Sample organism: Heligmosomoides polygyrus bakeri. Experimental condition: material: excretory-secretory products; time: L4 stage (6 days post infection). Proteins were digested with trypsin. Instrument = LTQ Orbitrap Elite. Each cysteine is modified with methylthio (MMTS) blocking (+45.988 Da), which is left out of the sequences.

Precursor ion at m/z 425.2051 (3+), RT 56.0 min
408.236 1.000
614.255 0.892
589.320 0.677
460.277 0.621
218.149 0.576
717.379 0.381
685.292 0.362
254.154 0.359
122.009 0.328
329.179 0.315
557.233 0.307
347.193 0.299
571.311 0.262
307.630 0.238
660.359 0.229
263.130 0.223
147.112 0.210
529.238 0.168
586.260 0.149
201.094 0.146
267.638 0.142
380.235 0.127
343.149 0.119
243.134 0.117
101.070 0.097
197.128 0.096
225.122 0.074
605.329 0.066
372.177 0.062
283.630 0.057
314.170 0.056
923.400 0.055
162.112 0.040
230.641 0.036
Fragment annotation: {"y1": 147.112, "y2": 218.149, "y3": 347.193, "y4": 460.277, "y4(2+)": 230.641, "y5": 589.320, "y6": 660.359, "y7": 717.379, "y9": 923.400, "b4": 408.236, "b5": 557.233, "b6": 614.255, "b6(2+)": 307.630, "b7": 685.292, "b7(2+)": 343.149, "y3-H2O": 329.179, "y5-H2O": 571.311, "a5": 529.238, "a6": 586.260, "EL-H2O internal": 225.122, "EL internal": 243.134, "AEL internal": 314.170, "ELE internal": 372.177}
First choice: RPPGCGAELEAK 99%
Theoretical neutral mass: 1272.5955 Da | Error: -1.6 ppm | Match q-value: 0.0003 | Precursor neutral mass: 1272.593 Da